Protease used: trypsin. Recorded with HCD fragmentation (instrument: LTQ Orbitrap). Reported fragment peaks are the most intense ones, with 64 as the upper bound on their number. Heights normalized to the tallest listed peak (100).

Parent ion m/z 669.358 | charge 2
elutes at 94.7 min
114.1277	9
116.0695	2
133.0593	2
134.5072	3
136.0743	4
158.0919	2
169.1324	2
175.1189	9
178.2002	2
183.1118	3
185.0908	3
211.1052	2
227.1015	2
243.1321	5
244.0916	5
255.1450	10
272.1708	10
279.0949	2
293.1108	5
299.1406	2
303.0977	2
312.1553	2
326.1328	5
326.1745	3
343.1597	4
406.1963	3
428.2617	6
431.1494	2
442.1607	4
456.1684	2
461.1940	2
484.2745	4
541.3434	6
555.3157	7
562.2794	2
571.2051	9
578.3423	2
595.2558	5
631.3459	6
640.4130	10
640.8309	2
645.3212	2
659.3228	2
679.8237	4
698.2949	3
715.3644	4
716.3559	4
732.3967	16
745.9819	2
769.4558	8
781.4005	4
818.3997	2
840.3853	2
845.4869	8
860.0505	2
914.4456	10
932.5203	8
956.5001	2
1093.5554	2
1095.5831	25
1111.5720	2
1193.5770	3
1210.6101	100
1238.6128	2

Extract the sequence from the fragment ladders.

The neutral mass is 1336.701 Da for the 2+ precursor at m/z 669.358.

Series: y; read from: C-terminus; start: water plus a proton (19.018):
y1 175.1189: +156.1011 = R
y2 272.1708: +97.0519 = P
y? 428.2617: +156.0909 = a gap that fits R, or G + V (order open)
y? 541.3434: +113.0817 = L/I
y? 640.4130: +99.0696 = V
y? 769.4558: +129.0428 = E
y? 932.5203: +163.0645 = Y
y? 1095.5831: +163.0628 = Y
y? 1210.6101: +115.0270 = D
Subtract the last y ion from the whole peptide (MH+): 127.10 = V with the terminal +28.03

b ions: N-terminus first, starting mass one proton (1.007):
b2 243.1321: +242.1248 = a gap that fits E + L/I, or K + N (order open)
b3 406.1963: +163.0642 = Y
b5 698.2949: +292.0986 = a gap that fits E + Y (order open)

Putting the steps together: [Dimethyl]-VDYYEVL<156.0909>PR. This is not a full sequence. I and L are not distinguished.

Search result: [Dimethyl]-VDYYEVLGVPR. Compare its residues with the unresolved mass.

GV accounts for the 156.0909 gap (calc. 156.090).
Its calculated mass is 1336.703 Da, and the precursor gives 1336.701.

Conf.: probable
Peak assignments: 175.1189 y1; 272.1708 y2; 428.2617 y4; 541.3434 y5; 640.4130 y6; 769.4558 y7; 932.5203 y8; 1095.5831 y9; 1210.6101 y10; 243.1321 b2; 406.1963 b3; 698.2949 b5; 158.0919 y1-NH3; 255.1450 y2-NH3; 1193.5770 y10-NH3; 279.0949 DY internal; 293.1108 YE internal; 442.1607 DYY internal; 571.2051 DYYE internal; 136.0743 imm. Y